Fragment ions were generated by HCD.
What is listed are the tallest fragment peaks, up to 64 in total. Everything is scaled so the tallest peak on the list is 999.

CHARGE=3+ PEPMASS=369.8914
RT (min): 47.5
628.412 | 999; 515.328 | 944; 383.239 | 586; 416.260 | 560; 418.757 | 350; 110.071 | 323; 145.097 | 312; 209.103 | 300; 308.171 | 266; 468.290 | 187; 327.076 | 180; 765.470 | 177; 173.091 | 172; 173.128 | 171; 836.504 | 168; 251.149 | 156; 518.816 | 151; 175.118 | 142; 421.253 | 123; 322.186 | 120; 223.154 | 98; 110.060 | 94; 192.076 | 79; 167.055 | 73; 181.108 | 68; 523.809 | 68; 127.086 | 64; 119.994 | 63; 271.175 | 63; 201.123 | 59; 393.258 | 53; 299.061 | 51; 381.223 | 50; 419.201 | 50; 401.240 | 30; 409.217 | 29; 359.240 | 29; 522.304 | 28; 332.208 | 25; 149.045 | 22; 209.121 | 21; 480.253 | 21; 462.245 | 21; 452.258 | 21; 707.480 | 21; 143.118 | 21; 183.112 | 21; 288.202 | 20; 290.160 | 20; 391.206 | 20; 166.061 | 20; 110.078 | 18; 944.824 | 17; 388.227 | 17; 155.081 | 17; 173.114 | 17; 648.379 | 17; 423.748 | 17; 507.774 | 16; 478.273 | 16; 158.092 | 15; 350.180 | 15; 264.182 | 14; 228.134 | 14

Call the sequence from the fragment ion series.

Precursor at m/z 369.8914 and 3+, hence neutral mass 1106.652 Da.

The y series is read from the C-terminus and starts from water plus a proton (19.018):
y1 175.118: +156.100 = R
y2 288.202: +113.084 = L/I
y3 359.240: +71.038 = A
y4 416.260: +57.020 = G
y5 515.328: +99.068 = V
y6 628.412: +113.084 = L/I
y7 765.470: +137.058 = H
y8 836.504: +71.034 = A
From the last y ion to the whole peptide (MH+): 271.16 = an unread stretch

Starting from a proton (1.007), the b series reads from the N-terminus:
b2 173.091: +172.084 = a mass that would fit A + T
b? 480.253: +307.162 = an unread stretch

Between the cleavages of b 173.091 and y 836.504, by the precursor mass: 99.07 = V

That gives <gap 172.084>VAHLVGALR; these steps do not settle the rest. Each L may be isoleucine.

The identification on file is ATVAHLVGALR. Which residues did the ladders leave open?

The gap of 172.084 is AT, calculated 172.085.
Peptide mass: 1106.656 Da (calculated).

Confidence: 0.99
What each peak is: 110.071 [immonium H] | 145.097 [a2] | 155.081 [b2-H2O] | 158.092 [y1-NH3] | 173.091 [b2] | 173.128 [int. TV-CO] | 175.118 [y1] | 181.108 [int. AH-CO] | 183.112 [int. TV-H2O] | 201.123 [int. TV] | 209.103 [int. AH] | 223.154 [int. HL-CO] | 228.134 [int. VGA] | 251.149 [int. HL] | 271.175 [y2-NH3] | 288.202 [y2] | 308.171 [int. VAH] | 322.186 [int. AHL] | 359.240 [y3] | 383.239 [y7++] | 409.217 [int. TVAH] | 416.260 [y4] | 418.757 [y8++] | 421.253 [int. VAHL] | 452.258 [a5] | 462.245 [b5-H2O] | 468.290 [y9++] | 480.253 [b5] | 515.328 [y5] | 518.816 [y10++] | 628.412 [y6] | 765.470 [y7] | 836.504 [y8]